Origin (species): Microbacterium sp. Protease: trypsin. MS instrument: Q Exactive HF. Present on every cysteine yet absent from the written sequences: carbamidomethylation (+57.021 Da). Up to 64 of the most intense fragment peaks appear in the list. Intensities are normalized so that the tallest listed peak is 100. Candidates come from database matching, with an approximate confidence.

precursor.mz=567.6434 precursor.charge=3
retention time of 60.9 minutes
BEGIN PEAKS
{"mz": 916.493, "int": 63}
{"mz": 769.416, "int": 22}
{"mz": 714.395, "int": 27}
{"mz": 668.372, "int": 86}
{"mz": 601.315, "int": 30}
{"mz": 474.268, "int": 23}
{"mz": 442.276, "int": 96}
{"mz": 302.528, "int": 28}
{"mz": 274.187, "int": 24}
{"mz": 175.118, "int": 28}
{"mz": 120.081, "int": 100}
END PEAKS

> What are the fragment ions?
y1 (175.12), y4 (442.28), y6 (668.37), y7 (769.42), y8 (916.49), b5 (601.32), b6 (714.40), imm. F (120.08)

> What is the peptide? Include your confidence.
SRIPM(ox)IAFTPEPGIR
Confidence: 99%
Alternatives: none

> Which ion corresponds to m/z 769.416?
m/z 769.416 is due to y7, that is, the last 7 residues (TPEPGIR), charge 1+.

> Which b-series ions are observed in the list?
b5 and b6.

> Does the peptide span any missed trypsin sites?
Missed cleavages: 1; C-terminal to R2.

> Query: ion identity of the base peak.
mz=120.081; ion=imm. F; description=the immonium ion of phenylalanine